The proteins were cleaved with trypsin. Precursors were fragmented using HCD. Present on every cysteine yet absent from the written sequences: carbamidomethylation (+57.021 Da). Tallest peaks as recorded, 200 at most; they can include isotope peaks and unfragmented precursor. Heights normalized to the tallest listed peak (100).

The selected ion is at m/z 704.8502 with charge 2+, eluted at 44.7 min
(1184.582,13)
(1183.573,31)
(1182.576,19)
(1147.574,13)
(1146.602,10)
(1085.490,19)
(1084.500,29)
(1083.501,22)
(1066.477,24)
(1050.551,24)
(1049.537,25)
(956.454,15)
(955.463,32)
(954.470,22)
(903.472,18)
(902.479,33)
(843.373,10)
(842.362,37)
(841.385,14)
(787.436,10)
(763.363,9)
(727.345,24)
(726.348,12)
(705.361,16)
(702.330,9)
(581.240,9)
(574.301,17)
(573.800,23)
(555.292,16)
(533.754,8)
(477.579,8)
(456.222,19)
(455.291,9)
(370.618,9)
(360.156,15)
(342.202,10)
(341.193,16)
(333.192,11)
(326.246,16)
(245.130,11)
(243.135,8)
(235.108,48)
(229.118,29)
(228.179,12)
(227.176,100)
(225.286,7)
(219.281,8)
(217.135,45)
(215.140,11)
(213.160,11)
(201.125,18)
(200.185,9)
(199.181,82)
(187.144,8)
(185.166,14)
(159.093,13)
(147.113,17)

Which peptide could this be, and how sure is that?
DFPFDINNLWK
Estimated probability: 99%

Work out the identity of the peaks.
y1 (147.113) | immonium W (159.093) | a2 (235.108) | y2 (333.192) | b3 (360.156) | y9 2+ (573.800) | y9 2+ 13C (574.301) | y6 (787.436) | y7 (902.479) | y8 (1049.537) | y9 (1146.602)

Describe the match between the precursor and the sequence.
The calculated m/z equals 704.8484; accordingly, the error equals +2.5 ppm.

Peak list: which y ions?
y1, y2, y6, y7, y8 and y9.

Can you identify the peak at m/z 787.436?
The peak at m/z 787.436 is the ion y6, which here means the last 6 residues (INNLWK), charge 1+.

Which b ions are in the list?
b3.